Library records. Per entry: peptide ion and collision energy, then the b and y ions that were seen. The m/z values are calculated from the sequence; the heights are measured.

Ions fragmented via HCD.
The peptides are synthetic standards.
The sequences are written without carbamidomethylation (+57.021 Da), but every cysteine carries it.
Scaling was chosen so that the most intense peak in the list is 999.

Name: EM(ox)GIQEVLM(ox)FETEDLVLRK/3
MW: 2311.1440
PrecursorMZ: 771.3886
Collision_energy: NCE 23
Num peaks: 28
147.11 11 y_1
277.09 77 b_2
303.21 8 y_2
314.73 23 y_5^2
334.11 17 b_3
416.30 14 y_3
447.19 50 b_4
487.29 11 y_8^2
515.37 10 y_4
551.81 19 y_9^2
575.25 18 b_5
625.34 54 y_10^2
628.45 25 y_5
698.86 95 y_11^2
755.40 293 y_12^2
803.36 17 b_7
804.94 244 y_13^2
869.46 500 y_14^2
872.52 12 y_7
933.49 999 y_15^2
973.57 22 y_8
990.03 45 y_16^2
1018.54 453 y_17^2
1063.48 10 b_9
1102.61 8 y_9
1249.68 18 y_10
1396.71 7 y_11
1509.80 8 y_12

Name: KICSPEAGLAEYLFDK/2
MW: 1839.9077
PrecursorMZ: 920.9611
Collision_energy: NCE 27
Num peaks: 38
147.11 277 y_1
242.19 184 b_2
262.14 438 y_2
402.22 215 b_3
409.21 542 y_3
478.75 54 b_9^2
489.25 401 b_4
514.27 64 b_10^2
522.29 340 y_4
578.79 130 b_11^2
660.32 133 b_12^2
676.84 235 y_12^2
685.36 362 y_5
715.34 129 b_6
716.86 75 b_13^2
720.36 40 y_13^2
786.38 181 b_7
800.37 99 y_14^2
814.40 190 y_6
843.40 58 b_8
847.91 68 b_15^2
856.91 94 y_15^2
885.44 257 y_7
956.49 171 b_9
998.52 69 y_8
1027.52 156 b_10
1055.54 357 y_9
1126.58 252 y_10
1156.57 372 b_11
1255.62 98 y_11
1319.63 272 b_12
1352.67 999 y_12
1432.71 237 b_13
1439.71 515 y_13
1579.78 126 b_14
1599.74 565 y_14
1694.81 160 b_15
1712.82 182 y_15

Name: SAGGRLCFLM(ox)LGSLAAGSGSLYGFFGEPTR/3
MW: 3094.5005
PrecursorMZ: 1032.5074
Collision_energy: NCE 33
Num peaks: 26
159.08 85 b_2
175.12 688 y_1
216.10 117 b_3
373.22 763 y_3
429.22 138 b_5
481.75 236 b_9^2
542.30 128 b_6
555.27 487 b_10^2
559.28 547 y_5
640.32 330 b_12^2
683.83 240 b_13^2
702.34 195 b_7
706.35 458 y_6
849.40 213 b_8
910.44 999 y_8
955.47 196 b_20^2
962.49 533 b_9
1073.51 971 y_9
1109.52 345 b_10
1186.59 416 y_10
1273.62 385 y_11
1330.64 506 y_12
1417.67 255 y_13
1474.70 659 y_14
1545.73 499 y_15
1616.77 306 y_16